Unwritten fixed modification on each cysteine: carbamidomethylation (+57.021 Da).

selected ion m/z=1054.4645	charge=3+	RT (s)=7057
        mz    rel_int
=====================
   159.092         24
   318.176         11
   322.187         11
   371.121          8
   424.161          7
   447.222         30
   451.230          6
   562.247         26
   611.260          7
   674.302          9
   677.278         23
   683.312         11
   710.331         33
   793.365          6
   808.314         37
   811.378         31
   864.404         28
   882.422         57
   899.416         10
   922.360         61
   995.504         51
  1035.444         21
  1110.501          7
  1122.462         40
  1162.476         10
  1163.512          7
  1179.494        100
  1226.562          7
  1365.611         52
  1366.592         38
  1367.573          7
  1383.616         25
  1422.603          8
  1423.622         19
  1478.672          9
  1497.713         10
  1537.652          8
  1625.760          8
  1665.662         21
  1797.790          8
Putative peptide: IAHECVTAIDDGTIENGWGSLNMDDEGNK
Reliability: 0.99
PTMs: only the fixed ones
Calculated mass: 3160.3714 Da
Share of listed intensity explained: 84%
Cleavages seen: 20 of 28
Protein's organism: Bdellovibrio bacteriovorus
Precursor neutral mass: 3160.372 Da
Order not fixed by the main ion series: I1-H3, D10-T13, G17-W18, G27-K29
Assigned peaks:
1179.49  y11+
922.36  y8+
882.42  b8+
1365.61  b13-H2O+
995.50  b9+
1122.46  y10+
808.31  y7+
710.33  b6+
811.38  b7+
447.22  y4+
864.40  b8-H2O+
562.25  y5+
1383.62  b13+
159.09  Imm-W
677.28  y6+
1035.44  y9+
1665.66  y15+
322.19  b3+
683.31  b13-H2O++
318.18  y3+
1162.48  y11-NH3+
1478.67  b14-H2O+
1422.60  y13+
1625.76  b15+
611.26  b5+
451.23  b4+
793.37  b7-H2O+

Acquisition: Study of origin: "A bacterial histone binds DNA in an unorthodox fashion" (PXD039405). The sample: organism: Bdellovibrio bacteriovorus; material: cells; extract: whole cell extract; method: Q Exactive, HCD, 120 min gradient. Protease used: trypsin. Precursor fragmentation: HCD.